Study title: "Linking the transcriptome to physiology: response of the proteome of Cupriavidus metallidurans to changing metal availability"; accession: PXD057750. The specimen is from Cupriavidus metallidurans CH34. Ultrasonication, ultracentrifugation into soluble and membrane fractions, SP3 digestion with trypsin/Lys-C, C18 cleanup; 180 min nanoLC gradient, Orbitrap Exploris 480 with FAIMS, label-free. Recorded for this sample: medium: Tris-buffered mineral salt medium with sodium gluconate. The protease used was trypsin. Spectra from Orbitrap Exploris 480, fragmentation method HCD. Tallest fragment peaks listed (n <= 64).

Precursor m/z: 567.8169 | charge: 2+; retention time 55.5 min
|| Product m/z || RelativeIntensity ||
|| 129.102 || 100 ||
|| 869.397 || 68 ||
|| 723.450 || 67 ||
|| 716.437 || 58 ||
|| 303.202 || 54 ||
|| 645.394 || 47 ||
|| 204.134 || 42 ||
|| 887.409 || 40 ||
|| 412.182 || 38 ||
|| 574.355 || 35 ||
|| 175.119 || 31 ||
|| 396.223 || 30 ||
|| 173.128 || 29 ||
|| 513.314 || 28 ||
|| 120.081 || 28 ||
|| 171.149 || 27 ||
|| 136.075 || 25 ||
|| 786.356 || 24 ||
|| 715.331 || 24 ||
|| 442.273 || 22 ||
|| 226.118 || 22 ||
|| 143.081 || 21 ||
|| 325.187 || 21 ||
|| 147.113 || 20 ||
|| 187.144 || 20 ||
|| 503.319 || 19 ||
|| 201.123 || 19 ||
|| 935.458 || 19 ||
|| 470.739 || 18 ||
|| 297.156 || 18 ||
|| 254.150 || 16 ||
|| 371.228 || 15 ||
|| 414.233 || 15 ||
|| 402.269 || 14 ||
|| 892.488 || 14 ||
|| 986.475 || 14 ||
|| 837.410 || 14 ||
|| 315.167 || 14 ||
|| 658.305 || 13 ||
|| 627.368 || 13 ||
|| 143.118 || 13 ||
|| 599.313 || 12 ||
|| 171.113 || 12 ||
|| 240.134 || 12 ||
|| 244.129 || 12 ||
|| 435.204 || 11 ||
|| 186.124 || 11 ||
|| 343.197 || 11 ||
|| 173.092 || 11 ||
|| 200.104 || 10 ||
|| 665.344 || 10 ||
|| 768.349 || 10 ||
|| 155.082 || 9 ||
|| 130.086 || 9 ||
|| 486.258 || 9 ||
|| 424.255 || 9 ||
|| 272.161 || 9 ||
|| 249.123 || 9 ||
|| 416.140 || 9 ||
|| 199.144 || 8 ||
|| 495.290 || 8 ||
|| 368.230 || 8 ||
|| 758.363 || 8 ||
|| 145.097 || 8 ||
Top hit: [-17.0265]-QGKDPLAGPLR (prob. 0.99)
PTMs: cyclisation to pyroglutamate on the N-terminus
Formula: C50H83N15O15
Calculated monoisotopic mass: 1133.6193 Da
Error: -0.1 ppm
Intensity explained: 15%
Protein: Oxidative stress-inducible genes activator (oxyR, Q1LJ62)
Protein positions: 84-94
Taxon: Cupriavidus metallidurans
Order not shown by the fragments: Q1-K3, P5-L6, G8-L10
Peaks accounted for: {"723.450": "y7", "412.182": "b4", "175.119": "y1", "513.314": "y5", "442.273": "y4", "297.156": "b3", "368.230": "y3-NH3"}